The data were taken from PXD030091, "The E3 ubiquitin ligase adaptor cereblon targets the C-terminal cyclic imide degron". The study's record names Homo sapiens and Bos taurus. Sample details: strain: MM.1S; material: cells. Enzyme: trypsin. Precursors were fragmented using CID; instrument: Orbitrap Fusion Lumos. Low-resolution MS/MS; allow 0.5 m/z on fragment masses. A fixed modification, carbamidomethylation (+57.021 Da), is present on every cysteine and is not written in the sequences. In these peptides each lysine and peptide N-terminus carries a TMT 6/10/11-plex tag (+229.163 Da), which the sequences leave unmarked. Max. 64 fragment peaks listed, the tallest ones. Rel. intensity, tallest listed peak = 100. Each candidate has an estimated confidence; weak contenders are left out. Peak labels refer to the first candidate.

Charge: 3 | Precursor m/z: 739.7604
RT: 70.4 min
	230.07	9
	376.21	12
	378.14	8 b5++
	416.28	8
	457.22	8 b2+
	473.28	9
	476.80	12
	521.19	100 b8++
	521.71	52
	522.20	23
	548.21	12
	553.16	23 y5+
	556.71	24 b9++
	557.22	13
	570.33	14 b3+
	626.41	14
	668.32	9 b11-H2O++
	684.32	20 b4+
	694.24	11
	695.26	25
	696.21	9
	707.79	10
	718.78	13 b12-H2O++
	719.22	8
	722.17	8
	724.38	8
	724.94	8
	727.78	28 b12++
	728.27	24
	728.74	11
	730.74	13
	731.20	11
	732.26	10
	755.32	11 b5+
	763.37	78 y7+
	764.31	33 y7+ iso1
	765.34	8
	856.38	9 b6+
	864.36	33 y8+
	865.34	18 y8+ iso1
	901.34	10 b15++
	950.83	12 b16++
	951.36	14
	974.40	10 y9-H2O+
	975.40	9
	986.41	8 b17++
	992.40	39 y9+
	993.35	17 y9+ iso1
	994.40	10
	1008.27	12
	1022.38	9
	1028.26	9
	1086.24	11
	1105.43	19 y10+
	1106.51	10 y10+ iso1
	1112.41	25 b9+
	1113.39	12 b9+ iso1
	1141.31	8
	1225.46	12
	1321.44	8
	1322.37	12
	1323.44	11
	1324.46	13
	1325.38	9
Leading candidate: NLINATNAALQTPLHVAAR (0.99)
Calculated monoisotopic mass: 2216.2592 Da; Precursor mass error: +0.1 ppm; Intensity explained: 55%; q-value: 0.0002; Residues the ladder does not order: N1-L2, N7-A8, P13-L14, A18-R19